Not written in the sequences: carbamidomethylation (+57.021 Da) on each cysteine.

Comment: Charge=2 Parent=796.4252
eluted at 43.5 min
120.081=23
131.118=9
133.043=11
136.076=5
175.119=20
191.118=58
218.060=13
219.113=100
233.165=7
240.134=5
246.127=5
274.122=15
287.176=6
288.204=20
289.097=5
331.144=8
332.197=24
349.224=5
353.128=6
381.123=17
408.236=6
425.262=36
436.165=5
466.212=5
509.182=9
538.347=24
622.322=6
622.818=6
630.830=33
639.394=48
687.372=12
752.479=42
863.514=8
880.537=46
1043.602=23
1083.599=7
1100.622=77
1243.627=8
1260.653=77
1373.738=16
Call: AFICGYQLTLHLR
Chance of being right: 0.99
Calculated mass: 1590.8341 Da | Error: +1.1 ppm | Matched intensity: 94% | Bond coverage: 11 of 12 | Observed mass: 1590.836 Da
Annotation: imm F 120.08; imm C(cam) 133.04; imm Y 136.08; y1 175.12; a2 191.12; internal-CG 218.06; b2 219.11; internal-IC-CO 246.13; internal-IC 274.12; y2 288.20; internal-ICG 331.14; b3 332.20; internal-CGY 381.12; y3-NH3 408.24; y3 425.26; internal-CGYQ 509.18; y4 538.35; y10-NH3++ 622.32; y10-NH3++ isotope 622.82; y10++ 630.83; y5 639.39; y11++ 687.37; y6 752.48; y7-NH3 863.51; y7 880.54; y8 1043.60; y9-NH3 1083.60; y9 1100.62; y10-NH3 1243.63; y10 1260.65; y11 1373.74

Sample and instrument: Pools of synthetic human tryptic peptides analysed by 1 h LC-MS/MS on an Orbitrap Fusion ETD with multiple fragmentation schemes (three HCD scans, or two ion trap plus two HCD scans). Sample details: run type: standard. Fragmentation mode: HCD. The sample consists of synthetic peptides.